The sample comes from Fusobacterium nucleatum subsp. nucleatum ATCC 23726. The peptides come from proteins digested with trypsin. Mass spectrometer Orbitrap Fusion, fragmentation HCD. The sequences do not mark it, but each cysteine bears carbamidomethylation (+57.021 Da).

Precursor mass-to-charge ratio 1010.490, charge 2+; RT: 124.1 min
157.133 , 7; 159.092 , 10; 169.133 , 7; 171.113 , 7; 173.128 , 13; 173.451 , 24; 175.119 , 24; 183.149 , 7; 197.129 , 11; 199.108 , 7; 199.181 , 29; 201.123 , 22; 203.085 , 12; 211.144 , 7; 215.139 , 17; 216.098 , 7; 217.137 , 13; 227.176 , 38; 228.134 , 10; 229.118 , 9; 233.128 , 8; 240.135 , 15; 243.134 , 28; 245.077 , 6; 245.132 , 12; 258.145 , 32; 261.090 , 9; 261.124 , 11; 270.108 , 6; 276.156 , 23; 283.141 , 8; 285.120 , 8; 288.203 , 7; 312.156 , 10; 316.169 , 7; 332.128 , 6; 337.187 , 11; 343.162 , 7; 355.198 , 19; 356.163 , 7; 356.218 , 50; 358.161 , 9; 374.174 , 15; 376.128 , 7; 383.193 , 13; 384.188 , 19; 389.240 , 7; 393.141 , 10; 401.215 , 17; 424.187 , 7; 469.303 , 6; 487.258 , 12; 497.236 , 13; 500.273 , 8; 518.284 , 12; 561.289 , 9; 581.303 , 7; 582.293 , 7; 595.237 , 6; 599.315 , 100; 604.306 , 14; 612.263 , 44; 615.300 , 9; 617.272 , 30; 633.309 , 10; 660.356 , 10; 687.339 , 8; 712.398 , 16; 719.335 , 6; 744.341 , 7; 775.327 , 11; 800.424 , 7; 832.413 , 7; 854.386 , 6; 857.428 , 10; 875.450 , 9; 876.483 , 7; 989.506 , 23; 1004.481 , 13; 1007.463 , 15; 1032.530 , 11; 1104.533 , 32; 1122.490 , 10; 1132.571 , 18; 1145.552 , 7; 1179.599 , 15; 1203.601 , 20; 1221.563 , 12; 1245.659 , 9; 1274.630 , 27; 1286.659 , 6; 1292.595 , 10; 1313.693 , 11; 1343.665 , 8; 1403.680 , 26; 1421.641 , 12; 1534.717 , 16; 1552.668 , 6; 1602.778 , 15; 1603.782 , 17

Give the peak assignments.
y2 +EK	276.156
y3 +I	389.240
y4 +E	518.284
y5 +D	633.309
y8 +EEI	1004.481
y9 +K	1132.571
y10 +I	1245.659
b3 +[Gln->pyro-Glu]-QGT	270.108
b4 +L	383.193
b5 +N	497.236
b6 +D	612.263
b7 +Y	775.327
b10 +IKE	1145.552
y2-18	258.145
y4-18	500.273
y5-18	615.300
y7-18	857.428
b6-17	595.237
a4	355.198

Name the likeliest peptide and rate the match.
#1 [Gln->pyro-Glu]-QGTLNDYIKEEIDEIEK [firm]
Likely interfering peptide: MAITPYYFSLIDLNSDR, charge 2, m/z 1010.00; its peaks: y1 175.119, b2 203.085, b3 316.169, y5 604.306, y6 719.335, y7 832.413, y9 1032.530, y10 1179.599, y13 1602.778